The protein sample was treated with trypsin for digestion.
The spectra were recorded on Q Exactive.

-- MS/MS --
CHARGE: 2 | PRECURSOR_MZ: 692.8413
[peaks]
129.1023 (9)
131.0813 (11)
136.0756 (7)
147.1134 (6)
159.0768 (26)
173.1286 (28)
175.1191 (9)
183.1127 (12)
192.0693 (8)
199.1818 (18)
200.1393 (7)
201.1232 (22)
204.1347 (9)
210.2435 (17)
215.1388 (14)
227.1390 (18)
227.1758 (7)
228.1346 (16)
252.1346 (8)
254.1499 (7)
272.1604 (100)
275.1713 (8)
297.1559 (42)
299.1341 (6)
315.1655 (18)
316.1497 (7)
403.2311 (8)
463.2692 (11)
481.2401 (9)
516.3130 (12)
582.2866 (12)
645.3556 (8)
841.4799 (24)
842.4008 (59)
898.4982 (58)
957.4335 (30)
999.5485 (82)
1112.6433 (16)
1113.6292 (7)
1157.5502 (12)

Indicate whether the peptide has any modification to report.
None.

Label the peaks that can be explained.
147.1134  y1 +K
204.1347  y2 +G
481.2401  y4 +NY
582.2866  y5 +T
842.4008  y7 +PY
957.4335  y8 +D
1157.5502  y10 +SI
228.1346  b3 +GGI
315.1655  b4 +S
129.1023  y1-H2O
297.1559  b4-H2O
200.1393  a3
316.1497  int. SID
136.0756  Imm-Y

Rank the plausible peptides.
GGISIDPYTNYGK
Chance of being right: 99%
Also possible: n/a

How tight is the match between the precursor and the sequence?
Error +0.7 ppm vs. calculated m/z 692.8408.

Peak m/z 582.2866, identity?
The annotation at m/z 582.2866 is y5, which stands for the last 5 residues (TNYGK), charge 1+.

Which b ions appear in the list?
b3 and b4.